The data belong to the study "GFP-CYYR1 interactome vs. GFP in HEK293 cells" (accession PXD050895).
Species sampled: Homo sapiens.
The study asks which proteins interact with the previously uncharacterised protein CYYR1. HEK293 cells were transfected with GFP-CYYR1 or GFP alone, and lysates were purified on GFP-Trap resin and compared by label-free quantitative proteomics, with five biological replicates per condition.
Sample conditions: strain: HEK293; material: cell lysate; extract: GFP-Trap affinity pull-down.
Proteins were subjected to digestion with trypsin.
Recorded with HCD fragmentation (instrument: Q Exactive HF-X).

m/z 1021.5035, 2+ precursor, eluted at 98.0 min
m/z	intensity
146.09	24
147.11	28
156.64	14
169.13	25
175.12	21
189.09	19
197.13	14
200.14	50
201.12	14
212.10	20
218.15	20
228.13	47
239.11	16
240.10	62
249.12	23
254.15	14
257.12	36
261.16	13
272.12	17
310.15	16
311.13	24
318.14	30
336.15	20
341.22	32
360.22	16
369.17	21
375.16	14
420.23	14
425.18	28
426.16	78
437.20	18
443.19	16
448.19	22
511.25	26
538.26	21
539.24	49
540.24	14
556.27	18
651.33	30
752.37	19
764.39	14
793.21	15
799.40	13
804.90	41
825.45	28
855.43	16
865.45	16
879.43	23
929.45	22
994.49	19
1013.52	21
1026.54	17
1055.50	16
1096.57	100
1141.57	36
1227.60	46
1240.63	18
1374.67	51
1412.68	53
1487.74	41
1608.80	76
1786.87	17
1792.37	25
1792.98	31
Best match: (-17.03)-QQADIIFM(+15.99)PYNYLLDAK
How sure: 99%
Elemental formula: C95H140N20O28S; Intensity explained: 29%; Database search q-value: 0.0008; Protein's organism: Homo sapiens; Neutral mass: 2040.992 Da; Order taken from the database: Q1-Q2, I6-F7, P9-D15
Interpreted peaks: {"y9": 1096.57, "b4": 426.16, "b2": 240.10, "y2-18": 200.14, "b5": 539.24, "y1": 147.11, "a5": 511.25, "b3": 311.13, "y2": 218.15, "a2": 212.10, "y12(2+)": 752.37, "y2-17": 201.12, "b7": 799.40}